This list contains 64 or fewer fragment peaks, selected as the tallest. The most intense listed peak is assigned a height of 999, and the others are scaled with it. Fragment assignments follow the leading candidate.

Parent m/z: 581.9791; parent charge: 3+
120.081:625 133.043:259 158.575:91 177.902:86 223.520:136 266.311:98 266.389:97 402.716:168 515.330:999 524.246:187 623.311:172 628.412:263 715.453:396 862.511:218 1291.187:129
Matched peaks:
  120.081 Imm-F
  133.043 Imm-C(cam)
  515.330 y5
  524.246 b5
  623.311 b6
  628.412 y6
  715.453 y7
  862.511 y8
Interpretation: SHDALVC[Carbamidomethyl]VFSLGAVIR
Chance of being right: 90%
Calculated mass: 1742.9138 Da
Precursor mass error: +1.0 ppm
Share of listed intensity explained: 79%
Bond coverage: 6 of 15
Source protein: Cobalamin biosynthesis protein (cbiG, A0A060HM26)
Location: 59-74
Order not fixed by the main ion series: S1-L5, C7-V8, G12-R16

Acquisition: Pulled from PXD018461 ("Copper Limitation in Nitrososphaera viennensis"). Derived from Nitrososphaera viennensis EN76. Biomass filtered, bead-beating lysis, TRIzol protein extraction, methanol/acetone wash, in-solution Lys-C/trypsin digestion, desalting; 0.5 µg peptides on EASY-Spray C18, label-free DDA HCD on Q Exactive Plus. Experimental condition: strain: EN76; material: cells; treatment: copper limitation (TETA chelator); time: 13 days; extract: TRIzol protein extract. Protein cleavage by trypsin. Tandem mass spectra were obtained on Q Exactive Plus. Multiply charged fragments may be listed at their singly charged m/z, since the data were charge-deconvoluted.